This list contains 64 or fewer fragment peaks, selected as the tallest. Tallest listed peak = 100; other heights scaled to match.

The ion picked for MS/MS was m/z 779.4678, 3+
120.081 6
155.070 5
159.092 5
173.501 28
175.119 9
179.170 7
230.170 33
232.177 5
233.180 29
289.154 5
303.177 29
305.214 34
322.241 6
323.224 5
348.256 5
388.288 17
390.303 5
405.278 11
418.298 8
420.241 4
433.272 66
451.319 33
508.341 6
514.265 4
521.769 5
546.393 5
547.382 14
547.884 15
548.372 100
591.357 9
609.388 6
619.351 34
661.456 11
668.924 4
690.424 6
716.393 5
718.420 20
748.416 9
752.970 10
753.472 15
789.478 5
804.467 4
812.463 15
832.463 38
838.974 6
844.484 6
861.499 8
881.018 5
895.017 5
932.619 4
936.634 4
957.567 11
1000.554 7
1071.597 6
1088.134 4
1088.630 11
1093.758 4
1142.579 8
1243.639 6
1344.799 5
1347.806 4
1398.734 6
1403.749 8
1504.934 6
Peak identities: 159.092 [W immonium]; 305.214 [tag ion]; 405.278 [a1]; 433.272 [b1]; 451.319 [y1]; 546.393 [K(tmtpro)L internal]; 547.382 [y4^2]; 547.884 [y4^2 iso1]; 548.372 [y2]; 591.357 [a2]; 619.351 [b2]; 661.456 [y3]; 668.924 [y7^2]; 690.424 [a3]; 718.420 [b3]; 752.970 [y9^2]; 753.472 [y9^2 iso1]; 804.467 [a4]; 832.463 [b4]; 844.484 [PAAGDK(tmtpro) internal]; 895.017 [b11^2]; 1000.554 [b6]; 1071.597 [b7]; 1093.758 [y4]; 1243.639 [b9]; 1504.934 [y9]
Sequences that fit:
* (tmtpro)-QWVNPAAGDK(tmtpro)LPK(tmtpro), 0.99
Mods: a TMTpro tag on the N-terminus, a TMTpro tag on K10 and a TMTpro tag on K13; Elemental formula: C89[13C]21H177N21[15N]6O27; Error: -0.8 ppm; Observed mass: 2335.382 Da; Order not shown by the fragments: P5-A6, G8-D9

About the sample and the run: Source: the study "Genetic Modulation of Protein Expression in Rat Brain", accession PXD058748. The biological material was derived from Rattus norvegicus. The sample: material: whole brain. Digestion: trypsin. For these measurements the instrument was Orbitrap Fusion and fragmentation was done by HCD.